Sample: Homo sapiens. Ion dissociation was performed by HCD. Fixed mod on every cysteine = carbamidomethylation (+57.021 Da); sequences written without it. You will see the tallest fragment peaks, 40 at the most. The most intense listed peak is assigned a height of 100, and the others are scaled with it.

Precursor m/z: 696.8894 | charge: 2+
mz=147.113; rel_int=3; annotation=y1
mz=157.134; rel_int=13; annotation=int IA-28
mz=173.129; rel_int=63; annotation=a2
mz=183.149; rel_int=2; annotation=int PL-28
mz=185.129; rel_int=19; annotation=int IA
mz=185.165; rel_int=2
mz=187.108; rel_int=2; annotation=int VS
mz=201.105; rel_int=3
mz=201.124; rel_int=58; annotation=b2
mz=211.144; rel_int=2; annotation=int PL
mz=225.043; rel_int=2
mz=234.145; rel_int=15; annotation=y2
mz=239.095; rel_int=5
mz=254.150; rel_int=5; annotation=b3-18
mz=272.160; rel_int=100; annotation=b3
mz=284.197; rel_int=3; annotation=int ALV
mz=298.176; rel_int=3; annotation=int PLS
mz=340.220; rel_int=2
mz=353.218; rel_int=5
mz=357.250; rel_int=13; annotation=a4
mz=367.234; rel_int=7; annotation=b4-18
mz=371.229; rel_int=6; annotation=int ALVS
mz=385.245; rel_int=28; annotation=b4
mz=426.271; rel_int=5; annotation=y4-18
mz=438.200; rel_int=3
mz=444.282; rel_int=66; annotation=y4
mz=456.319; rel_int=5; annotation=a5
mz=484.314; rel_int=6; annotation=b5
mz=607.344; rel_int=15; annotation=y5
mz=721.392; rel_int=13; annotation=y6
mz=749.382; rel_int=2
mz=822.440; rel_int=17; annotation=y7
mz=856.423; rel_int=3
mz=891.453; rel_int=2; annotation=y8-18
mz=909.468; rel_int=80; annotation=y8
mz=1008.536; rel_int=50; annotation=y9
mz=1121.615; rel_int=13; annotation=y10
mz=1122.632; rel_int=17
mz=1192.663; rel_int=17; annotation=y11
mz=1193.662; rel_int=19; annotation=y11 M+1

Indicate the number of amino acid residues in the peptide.
It contains 13 residues.

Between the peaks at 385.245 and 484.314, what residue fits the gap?
gap=99.069; residue=valine (V); residue mass=99.068

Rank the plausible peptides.
SIALVSTNYPLSK
Chance of being right: 0.99

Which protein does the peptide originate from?
Spindle and kinetochore-associated protein 3 (SKA3, Q8IX90), residues 302 to 314.

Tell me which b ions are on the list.
b2, b3, b4 and b5.